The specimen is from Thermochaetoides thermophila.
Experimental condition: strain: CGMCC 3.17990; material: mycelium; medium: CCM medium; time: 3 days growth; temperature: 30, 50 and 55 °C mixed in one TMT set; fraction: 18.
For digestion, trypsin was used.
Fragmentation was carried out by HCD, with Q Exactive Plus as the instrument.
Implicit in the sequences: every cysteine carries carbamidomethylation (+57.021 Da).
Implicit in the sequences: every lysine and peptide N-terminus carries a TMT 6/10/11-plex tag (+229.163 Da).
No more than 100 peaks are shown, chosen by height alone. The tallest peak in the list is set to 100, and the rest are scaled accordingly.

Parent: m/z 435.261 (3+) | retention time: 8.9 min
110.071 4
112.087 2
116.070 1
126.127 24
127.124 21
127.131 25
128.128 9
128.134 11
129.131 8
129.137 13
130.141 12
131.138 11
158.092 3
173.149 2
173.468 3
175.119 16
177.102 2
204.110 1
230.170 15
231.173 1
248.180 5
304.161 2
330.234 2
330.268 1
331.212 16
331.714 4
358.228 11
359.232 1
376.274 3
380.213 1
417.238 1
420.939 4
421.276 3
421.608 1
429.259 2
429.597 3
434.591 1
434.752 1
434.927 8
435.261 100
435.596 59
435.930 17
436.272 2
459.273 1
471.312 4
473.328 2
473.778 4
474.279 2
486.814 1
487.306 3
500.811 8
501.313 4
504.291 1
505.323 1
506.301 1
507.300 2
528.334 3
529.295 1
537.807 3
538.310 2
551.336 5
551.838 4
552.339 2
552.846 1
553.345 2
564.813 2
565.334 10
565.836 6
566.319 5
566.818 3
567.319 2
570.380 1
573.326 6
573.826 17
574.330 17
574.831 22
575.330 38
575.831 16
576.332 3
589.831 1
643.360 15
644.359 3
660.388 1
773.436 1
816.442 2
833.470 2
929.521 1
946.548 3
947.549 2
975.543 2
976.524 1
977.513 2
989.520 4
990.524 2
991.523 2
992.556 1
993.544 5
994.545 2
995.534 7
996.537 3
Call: QLGDKER - 99%
Modified residues: only the fixed ones
Share of listed intensity explained: 65%
Bonds covered: 6 of 6
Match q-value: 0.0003
Precursor neutral mass: 1302.761 Da
Order not fixed by the main ion series: none
Fragment assignments: y1 at 175.119 | y2 at 304.161 | y3++ at 331.212 | y5 at 833.470 | y5++ at 417.238 | y6 at 946.548 | y6++ at 473.778 | b1 at 358.228 | b2 at 471.312 | b3 at 528.334 | b4 at 643.360 | b5++ at 500.811 | b6++ at 565.334 | y1-NH3 at 158.092 | y4-NH3++ at 380.213 | y5-NH3 at 816.442 | y6-NH3 at 929.521 | a1 at 330.234 | p-H2O+++ at 429.259 | p+++ at 435.261 | imm(R-NH3) at 112.087 | intact tag at 230.170 | reporter at 126.127 | reporter at 127.124 | reporter at 127.131 | reporter at 128.128 | reporter at 128.134 | reporter at 129.131 | reporter at 129.137 | reporter at 130.141 | reporter at 131.138 | intact tag isotope at 231.173 | y3++ isotope at 331.714 | b1 isotope at 359.232 | p+++ isotope at 435.596 | p+++ 2nd isotope at 435.930 | y6++ isotope at 474.279 | b5++ isotope at 501.313 | b6++ isotope at 565.836 | b4 isotope at 644.359 | y6 isotope at 947.549